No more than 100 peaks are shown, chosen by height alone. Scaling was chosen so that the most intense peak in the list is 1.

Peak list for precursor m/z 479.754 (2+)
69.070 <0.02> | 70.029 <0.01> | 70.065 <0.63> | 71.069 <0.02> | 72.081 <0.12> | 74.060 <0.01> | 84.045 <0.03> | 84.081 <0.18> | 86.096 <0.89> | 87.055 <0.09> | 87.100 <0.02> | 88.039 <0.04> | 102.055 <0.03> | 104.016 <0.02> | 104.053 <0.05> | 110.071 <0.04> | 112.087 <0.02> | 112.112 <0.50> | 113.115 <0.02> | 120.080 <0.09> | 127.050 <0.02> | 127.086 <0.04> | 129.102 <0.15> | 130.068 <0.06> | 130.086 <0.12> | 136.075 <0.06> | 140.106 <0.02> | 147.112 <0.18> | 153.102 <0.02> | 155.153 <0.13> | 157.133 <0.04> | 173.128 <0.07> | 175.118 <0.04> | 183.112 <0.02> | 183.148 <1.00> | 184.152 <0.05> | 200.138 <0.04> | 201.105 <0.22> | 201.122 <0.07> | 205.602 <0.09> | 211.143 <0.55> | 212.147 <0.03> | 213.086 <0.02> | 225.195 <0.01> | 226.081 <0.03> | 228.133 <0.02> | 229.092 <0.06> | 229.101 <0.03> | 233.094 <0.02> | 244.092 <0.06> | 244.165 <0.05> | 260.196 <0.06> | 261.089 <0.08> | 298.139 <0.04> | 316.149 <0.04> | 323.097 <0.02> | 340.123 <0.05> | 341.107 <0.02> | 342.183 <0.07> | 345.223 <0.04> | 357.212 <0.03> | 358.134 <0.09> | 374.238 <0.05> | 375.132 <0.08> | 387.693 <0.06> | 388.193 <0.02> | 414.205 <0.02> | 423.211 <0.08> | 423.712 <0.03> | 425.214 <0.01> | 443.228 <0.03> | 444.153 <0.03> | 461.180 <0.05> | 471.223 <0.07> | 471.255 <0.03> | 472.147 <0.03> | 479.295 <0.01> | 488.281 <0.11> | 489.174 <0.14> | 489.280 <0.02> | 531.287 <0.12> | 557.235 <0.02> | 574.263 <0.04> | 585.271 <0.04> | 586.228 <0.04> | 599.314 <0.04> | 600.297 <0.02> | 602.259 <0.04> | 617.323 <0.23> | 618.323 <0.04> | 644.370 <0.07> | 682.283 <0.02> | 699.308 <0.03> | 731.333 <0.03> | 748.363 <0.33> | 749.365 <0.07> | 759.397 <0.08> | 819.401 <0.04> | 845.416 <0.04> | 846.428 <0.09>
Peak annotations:
- 183.15: a_2+
- 86.10: imm. L/I
- 211.14: b_2+
- 112.11: a_1+
- 748.36: y_6+
- 617.32: y_5+
- 84.08: imm. K-NH3
- 147.11: y_1+
- 129.10: y_1-H2O+
- 489.17: internal MENN
- 130.09: y_1-NH3+
- 488.28: y_4+
- 87.06: imm. N
- 358.13: internal ENN
- 261.09: internal ME
- 375.13: internal MEN
- 749.37: y_6+ M+1
- 471.22: b_4+
- 342.18: b_3+
- 229.09: internal NN
- 260.20: y_2+
- 244.09: internal EN
- 104.05: imm. M
- 340.12: internal ENN-H2O
- 184.15: a_2+ M+1
- 374.24: y_3+
- 599.31: y_5-H2O+
- 585.27: b_5+
- 200.14: internal NI-CO
- 618.32: y_5+ M+1
- 819.40: y_7+
- 699.31: b_6+
- 84.05: imm. E-H2O
- 212.15: b_2+ M+1
- 731.33: y_6-NH3+
- 357.21: y_3-NH3+
- 471.26: y_4-NH3+
- 226.08: internal EN-H2O
- 443.23: a_4+
- 102.06: imm. E
- 600.30: y_5-NH3+
- 87.10: imm. L/I M+1
- 489.28: y_4+ M+1
- 113.12: a_1+ M+1
- 228.13: internal NI
- 682.28: b_6-NH3+
- 233.09: internal ME-CO
- 140.11: b_1+
Best hit: (+26.02)-LAMENNIK, probability 0.85
Mods: an acetaldehyde adduct on the N-terminus
Calculated mass: 957.4954 Da
Share of listed intensity explained: 66%
Bond coverage: 7 of 7
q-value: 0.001
Measured neutral mass: 957.493 Da
Stretches of unproven order: none

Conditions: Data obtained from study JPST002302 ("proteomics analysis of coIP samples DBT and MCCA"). Organism: Mus musculus. Conditions of this sample: genotype: wild type; treatment: anti-DBT antibody pull-down. Proteins were subjected to digestion with trypsin. Measured on Q Exactive (HCD).